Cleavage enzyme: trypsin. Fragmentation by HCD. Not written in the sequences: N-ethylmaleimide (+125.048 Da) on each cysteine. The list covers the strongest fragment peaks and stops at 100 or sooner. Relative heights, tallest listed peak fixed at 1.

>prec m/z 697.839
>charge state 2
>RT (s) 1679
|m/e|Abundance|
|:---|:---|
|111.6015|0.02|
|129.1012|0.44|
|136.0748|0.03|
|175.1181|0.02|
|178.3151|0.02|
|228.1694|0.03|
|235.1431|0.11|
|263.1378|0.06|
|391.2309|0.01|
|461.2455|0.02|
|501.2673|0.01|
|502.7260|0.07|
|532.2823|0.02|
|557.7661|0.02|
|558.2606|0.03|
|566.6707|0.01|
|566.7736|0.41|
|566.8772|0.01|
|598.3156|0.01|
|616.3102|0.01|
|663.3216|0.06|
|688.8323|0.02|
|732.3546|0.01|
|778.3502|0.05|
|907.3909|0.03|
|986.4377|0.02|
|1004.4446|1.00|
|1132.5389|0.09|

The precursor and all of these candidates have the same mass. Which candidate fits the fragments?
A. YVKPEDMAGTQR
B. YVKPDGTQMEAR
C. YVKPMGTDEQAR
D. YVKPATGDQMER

Selected: A, YVKPEDMAGTQR.

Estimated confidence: 0.99
Fragment annotation: {"136.0748": "imm. Y", "175.1181": "y(1)", "228.1694": "VK internal", "235.1431": "a(2)", "263.1378": "b(2)", "391.2309": "b(3)", "461.2455": "y(4)", "502.7260": "y(9) 2+", "532.2823": "y(5)", "557.7661": "y(10)-H2O 2+", "558.2606": "y(10)-NH3 2+", "566.7736": "y(10) 2+", "616.3102": "y(11) 2+", "663.3216": "y(6)", "688.8323": "precursor-H2O 2+", "732.3546": "b(6)", "778.3502": "y(7)", "907.3909": "y(8)", "986.4377": "y(9)-H2O", "1004.4446": "y(9)", "1132.5389": "y(10)"}